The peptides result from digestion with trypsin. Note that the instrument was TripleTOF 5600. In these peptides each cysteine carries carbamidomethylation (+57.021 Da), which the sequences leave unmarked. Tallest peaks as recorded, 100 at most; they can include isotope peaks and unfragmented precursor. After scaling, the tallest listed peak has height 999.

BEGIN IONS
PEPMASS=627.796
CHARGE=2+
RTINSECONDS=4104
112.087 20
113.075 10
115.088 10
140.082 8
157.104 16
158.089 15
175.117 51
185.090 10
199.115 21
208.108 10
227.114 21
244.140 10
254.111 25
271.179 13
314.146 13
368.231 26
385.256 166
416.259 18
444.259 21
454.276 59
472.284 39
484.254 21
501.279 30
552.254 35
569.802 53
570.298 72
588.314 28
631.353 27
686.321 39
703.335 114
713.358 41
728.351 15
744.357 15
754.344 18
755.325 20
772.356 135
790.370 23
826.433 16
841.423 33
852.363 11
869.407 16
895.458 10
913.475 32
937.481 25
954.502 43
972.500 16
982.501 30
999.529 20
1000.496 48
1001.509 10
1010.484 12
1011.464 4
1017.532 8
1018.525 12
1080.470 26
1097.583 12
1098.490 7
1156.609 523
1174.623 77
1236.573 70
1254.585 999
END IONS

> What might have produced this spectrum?
RSSLGSDS(+79.97)PLR
Est. probability: 0.99

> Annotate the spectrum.
precursor: 1254.59
y(3): 385.26
b(8)-H3PO4: 772.36
b(7): 703.34
b(6)-H2O: 570.30
y(4)-H3PO4: 454.28
y(1): 175.12
y(10)-H3PO4: 1000.50
y(7)-H3PO4: 713.36
y(4): 552.25
y(9)-H3PO4: 913.48
b(10)-H3PO4: 982.50
b(5): 501.28
b(6): 588.31
b(10): 1080.47
y(3)-NH3: 368.23
b(5)-NH3: 484.25
b(4): 444.26
b(2)-NH3: 227.11
Imm-R-NH3: 112.09
a(4): 416.26
b(9)-H3PO4: 869.41
y(8)-H3PO4: 826.43
b(3)-NH3: 314.15
y(2)-NH3: 271.18
b(2): 244.14
y(10): 1098.49
y(9): 1011.46

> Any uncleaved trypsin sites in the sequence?
1 altogether: after R1.

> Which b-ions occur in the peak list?
b2, b4, b5, b6, b7 and b10.